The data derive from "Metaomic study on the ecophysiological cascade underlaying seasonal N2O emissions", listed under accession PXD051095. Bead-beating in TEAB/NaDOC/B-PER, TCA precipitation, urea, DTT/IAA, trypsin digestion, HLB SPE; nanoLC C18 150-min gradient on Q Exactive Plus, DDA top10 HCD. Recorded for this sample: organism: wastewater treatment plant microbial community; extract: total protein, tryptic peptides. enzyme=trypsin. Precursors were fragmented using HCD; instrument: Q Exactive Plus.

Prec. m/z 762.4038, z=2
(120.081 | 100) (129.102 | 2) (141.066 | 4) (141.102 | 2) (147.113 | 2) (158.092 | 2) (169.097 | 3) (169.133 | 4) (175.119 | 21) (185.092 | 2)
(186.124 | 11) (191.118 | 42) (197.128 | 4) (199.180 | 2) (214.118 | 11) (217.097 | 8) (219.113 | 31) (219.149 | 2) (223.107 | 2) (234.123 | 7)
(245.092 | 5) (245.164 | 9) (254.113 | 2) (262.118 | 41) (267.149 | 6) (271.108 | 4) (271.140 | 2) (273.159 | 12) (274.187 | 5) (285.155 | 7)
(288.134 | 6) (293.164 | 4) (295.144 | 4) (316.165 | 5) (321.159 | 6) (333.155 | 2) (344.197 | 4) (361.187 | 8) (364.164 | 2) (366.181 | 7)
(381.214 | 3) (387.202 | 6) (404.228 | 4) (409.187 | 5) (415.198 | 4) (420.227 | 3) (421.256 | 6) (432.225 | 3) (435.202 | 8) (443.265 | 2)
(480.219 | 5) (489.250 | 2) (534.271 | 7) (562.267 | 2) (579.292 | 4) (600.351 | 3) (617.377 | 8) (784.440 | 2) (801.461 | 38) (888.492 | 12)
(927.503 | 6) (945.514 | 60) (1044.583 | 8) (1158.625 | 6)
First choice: AFFNVGSPSPVFVR (prob. 0.99)
PTMs: none
Molecular formula: C73H106N18O18
Calculated mass: 1522.7932 Da
Mass error: -0.1 ppm
Matched intensity: 80%
Order taken from the database: A1-F2, P8-S9, P10-V11
Explained peaks:
(120.081 | 100) [imm. F] (129.102 | 2) [?] (141.066 | 4) [?] (141.102 | 2) [?] (147.113 | 2) [?] (158.092 | 2) [y1-17] (169.097 | 3) [?] (169.133 | 4) [int(PV-28)] (175.119 | 21) [y1] (185.092 | 2) [int(SP)]
(186.124 | 11) [int(NV-28)] (191.118 | 42) [a2] (197.128 | 4) [int(PV)] (199.180 | 2) [?] (214.118 | 11) [int(NV)] (217.097 | 8) [?] (219.113 | 31) [b2] (219.149 | 2) [?] (223.107 | 2) [?] (234.123 | 7) [int(FN-28)]
(245.092 | 5) [?] (245.164 | 9) [?] (254.113 | 2) [?] (262.118 | 41) [int(FN)] (267.149 | 6) [int(FF-28)] (271.108 | 4) [?] (271.140 | 2) [int(NVG)] (273.159 | 12) [?] (274.187 | 5) [y2] (285.155 | 7) [?]
(288.134 | 6) [?] (293.164 | 4) [?] (295.144 | 4) [int(FF)] (316.165 | 5) [?] (321.159 | 6) [?] (333.155 | 2) [?] (344.197 | 4) [int(PVF)] (361.187 | 8) [int(FNV)] (364.164 | 2) [?] (366.181 | 7) [b3]
(381.214 | 3) [int(PSPV)] (387.202 | 6) [?] (404.228 | 4) [y3-17] (409.187 | 5) [int(FFN)] (415.198 | 4) [?] (420.227 | 3) [?] (421.256 | 6) [y3] (432.225 | 3) [?] (435.202 | 8) [?] (443.265 | 2) [int(PVFV)]
(480.219 | 5) [b4] (489.250 | 2) [?] (534.271 | 7) [?] (562.267 | 2) [b5-17] (579.292 | 4) [b5] (600.351 | 3) [y5-17] (617.377 | 8) [y5] (784.440 | 2) [y7-17] (801.461 | 38) [y7] (888.492 | 12) [y8]
(927.503 | 6) [y9-18] (945.514 | 60) [y9] (1044.583 | 8) [y10] (1158.625 | 6) [y11]